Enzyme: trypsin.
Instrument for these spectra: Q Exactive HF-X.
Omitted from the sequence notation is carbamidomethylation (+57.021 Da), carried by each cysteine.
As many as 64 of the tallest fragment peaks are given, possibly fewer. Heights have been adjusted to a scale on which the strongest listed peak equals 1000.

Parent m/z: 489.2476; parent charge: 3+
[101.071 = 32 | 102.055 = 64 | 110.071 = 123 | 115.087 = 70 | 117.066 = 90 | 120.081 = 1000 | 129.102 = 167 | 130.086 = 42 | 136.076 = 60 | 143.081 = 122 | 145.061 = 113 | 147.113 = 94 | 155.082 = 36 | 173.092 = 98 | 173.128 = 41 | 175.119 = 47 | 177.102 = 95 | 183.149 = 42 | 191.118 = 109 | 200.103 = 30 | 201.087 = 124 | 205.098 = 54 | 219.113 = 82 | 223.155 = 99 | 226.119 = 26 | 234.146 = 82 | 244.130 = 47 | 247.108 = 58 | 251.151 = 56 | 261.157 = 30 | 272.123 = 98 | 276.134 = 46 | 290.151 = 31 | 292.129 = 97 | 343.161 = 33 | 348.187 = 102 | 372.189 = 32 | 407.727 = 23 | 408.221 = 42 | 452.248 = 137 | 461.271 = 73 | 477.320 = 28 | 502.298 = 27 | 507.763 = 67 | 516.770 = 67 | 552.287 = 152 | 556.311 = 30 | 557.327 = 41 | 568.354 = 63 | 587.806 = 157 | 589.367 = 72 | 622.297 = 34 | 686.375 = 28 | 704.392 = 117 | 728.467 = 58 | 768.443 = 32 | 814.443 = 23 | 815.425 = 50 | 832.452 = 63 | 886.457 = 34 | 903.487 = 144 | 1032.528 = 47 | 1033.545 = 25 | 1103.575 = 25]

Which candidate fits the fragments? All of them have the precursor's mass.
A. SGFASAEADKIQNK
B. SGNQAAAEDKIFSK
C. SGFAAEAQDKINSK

Answer: C
Tally of matched b and y ions: 8 for A, 3 for B and 16 for C.

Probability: 99%
Peak identities:
101.071  imm. Q
102.055  imm. E
115.087  int(AA-CO)
117.066  a2
120.081  imm. F
129.102  y1-H2O
130.086  y1-NH3
143.081  int(AA)
145.061  b2
147.113  y1
173.092  int(AE-CO)
177.102  int(GF-CO)
191.118  int(FA-CO)
200.103  int(AQ)
201.087  int(AE)
205.098  int(GF)
219.113  int(FA)
234.146  y2
244.130  int(DK)
272.123  int(AAE)
276.134  int(GFA)
290.151  int(FAA)
292.129  b3
343.161  int(AAEA)
348.187  y3
372.189  int(QDK)
407.727  y7-H2O++
452.248  y8++
461.271  y4
507.763  y9-H2O++
516.770  y9++
552.287  y10++
587.806  y11++
589.367  y5
704.392  y6
814.443  y7-H2O
815.425  y7-NH3
832.452  y7
886.457  y8-NH3
903.487  y8
1032.528  y9
1103.575  y10